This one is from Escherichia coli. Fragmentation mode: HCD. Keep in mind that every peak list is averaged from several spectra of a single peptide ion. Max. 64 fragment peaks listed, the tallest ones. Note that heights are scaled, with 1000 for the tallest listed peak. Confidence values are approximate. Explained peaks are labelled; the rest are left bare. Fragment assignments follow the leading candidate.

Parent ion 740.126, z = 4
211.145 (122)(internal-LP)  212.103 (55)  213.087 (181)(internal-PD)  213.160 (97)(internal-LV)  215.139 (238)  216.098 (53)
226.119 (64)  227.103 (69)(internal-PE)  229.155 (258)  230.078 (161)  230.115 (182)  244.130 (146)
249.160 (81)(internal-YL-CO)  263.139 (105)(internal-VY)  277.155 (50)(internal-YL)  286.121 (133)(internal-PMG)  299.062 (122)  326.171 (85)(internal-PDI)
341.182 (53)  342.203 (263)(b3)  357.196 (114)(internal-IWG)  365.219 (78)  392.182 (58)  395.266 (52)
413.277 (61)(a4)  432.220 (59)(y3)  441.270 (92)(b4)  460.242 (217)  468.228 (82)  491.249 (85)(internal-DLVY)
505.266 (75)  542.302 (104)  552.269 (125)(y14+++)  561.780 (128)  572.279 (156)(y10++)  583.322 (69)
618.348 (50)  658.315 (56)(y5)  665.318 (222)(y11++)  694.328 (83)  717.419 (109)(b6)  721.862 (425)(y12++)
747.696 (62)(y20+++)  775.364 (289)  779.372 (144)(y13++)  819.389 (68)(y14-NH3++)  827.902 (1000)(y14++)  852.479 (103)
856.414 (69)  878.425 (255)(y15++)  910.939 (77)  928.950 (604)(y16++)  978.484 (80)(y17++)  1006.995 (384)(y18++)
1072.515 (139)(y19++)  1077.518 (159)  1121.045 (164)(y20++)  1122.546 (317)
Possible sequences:
1) LDLVYLPMGVTTPDIWGGNRTPEQER, firm, 99%
Calculated monoisotopic mass: 2956.4753 Da; Backbone bonds with an ion: 15 of 25; From protein: Quinoprotein glucose dehydrogenase (gcd, P15877); Position in protein: 413-438; Species: Escherichia coli